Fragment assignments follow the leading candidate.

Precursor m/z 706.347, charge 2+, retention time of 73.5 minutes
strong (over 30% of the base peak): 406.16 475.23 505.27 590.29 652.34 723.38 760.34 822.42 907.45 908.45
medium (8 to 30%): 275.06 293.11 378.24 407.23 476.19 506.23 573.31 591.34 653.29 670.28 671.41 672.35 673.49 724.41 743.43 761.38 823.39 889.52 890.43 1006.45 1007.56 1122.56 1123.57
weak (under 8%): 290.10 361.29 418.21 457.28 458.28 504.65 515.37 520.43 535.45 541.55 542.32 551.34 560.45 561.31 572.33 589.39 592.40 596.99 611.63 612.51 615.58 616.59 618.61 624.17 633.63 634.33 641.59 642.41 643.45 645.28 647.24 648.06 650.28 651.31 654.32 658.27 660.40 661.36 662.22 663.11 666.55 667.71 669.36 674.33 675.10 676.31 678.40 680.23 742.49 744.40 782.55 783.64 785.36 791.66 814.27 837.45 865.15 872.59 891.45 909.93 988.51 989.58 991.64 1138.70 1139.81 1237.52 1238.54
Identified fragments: y2 +DR (290.10) | y3 +A (361.29) | y4 +N (475.23) | y5 +D (590.29) | y7 +AV (760.34) | y8 +F (907.45) | y9 +V (1006.45) | b2 +(ac)-SY (293.11) | b3 +I (406.16) | b4 +V (505.27) | b5 +F (652.34) | b6 +A (723.38) | b7 +V (822.42) | b10 +DNA (1122.56) | b11 +D (1237.52) | y4-H2O (457.28) | y4-NH3 (458.28) | y5-H2O (572.33) | y5-NH3 (573.31) | y6-NH3 (672.35) | y7-NH3 (743.43) | y8-H2O (889.52) | y8-NH3 (890.43) | y9-H2O (988.51) | b2-H2O (275.06) | b5-H2O (634.33) | a3 (378.24) | b3 isotope (407.23) | y4 isotope (476.19) | b4 isotope (506.23) | y5 isotope (591.34) | b5 isotope (653.29) | y6-NH3 isotope (673.49) | b6 isotope (724.41) | y7-NH3 isotope (744.40) | y7 isotope (761.38) | b7 isotope (823.39) | y8-NH3 isotope (891.45) | y8 isotope (908.45) | y9 isotope (1007.56) | b10 isotope (1123.57)
Candidate: (ac)-SYIVFAVDNADR, probability 99%
Modified residues: acetylation on the N-terminus
Calculated mass: 1410.6779 Da
Matched intensity: 78%
Cleavages seen: 10 of 11
Organism: Trypanosoma cruzi

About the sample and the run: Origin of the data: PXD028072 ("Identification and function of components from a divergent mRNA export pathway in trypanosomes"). Sample source (organism): Trypanosoma cruzi Dm28c. Digestion enzyme: trypsin. Data were collected on LTQ Orbitrap XL ETD. MS2 resolution: low (0.5 m/z tolerance).